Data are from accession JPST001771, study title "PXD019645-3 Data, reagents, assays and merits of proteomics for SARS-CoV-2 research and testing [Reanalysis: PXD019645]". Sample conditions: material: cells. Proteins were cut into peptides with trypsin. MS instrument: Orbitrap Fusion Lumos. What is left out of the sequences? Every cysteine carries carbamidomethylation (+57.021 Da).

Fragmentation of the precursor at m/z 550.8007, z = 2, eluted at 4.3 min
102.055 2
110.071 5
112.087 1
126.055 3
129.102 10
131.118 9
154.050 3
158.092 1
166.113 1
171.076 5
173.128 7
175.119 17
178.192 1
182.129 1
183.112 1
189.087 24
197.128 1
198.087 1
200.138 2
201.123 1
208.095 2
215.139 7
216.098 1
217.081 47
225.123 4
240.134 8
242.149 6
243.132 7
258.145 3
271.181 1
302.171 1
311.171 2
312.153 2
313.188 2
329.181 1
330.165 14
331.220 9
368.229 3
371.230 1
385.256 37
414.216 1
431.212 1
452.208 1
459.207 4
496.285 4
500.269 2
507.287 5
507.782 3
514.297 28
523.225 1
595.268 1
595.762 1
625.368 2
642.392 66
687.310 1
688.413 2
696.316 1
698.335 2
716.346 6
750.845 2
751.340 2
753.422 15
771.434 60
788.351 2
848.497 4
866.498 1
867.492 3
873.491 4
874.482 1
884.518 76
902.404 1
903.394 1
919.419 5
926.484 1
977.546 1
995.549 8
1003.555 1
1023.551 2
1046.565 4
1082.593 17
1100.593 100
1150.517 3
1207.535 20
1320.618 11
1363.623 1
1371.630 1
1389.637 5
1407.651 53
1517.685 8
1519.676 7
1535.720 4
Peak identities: 175.119 -> y(1) +R, 385.256 -> y(3) +PL, 514.297 -> y(4) +E, 642.392 -> y(5) +K, 771.434 -> y(6) +E, 884.518 -> y(7) +L, 507.287 -> y(8)++ +E, 217.081 -> b(2) +SE, 330.165 -> b(3) +L, 459.207 -> b(4) +E, 716.346 -> b(6) +KE, 926.484 -> b(8) +PL, 158.092 -> y(1)-NH3, 368.229 -> y(3)-NH3, 496.285 -> y(4)-H2O, 625.368 -> y(5)-NH3, 313.188 -> y(5)-NH3++, 753.422 -> y(6)-H2O, 867.492 -> y(7)-NH3, 995.549 -> y(8)-H2O, 312.153 -> b(3)-H2O, 698.335 -> b(6)-H2O, 189.087 -> a(2), 302.171 -> a(3), 431.212 -> a(4), 1100.593 -> parent, 215.139 -> int. EL-CO, 225.123 -> int. EL-H2O, 240.134 -> int. EK-H2O, 243.132 -> int. EL, 258.145 -> int. EK, 371.230 -> int. LEK, 500.269 -> int. ELEK, 102.055 -> immonium E, 112.087 -> immonium R-NH3
Candidate sequences:
1. SELEKEPLR, probability 99%
Formula: C47H81N13O17; Precursor mass error: -0.4 ppm; Explained intensity: 69%; Residues whose order the peaks leave open: P7-L8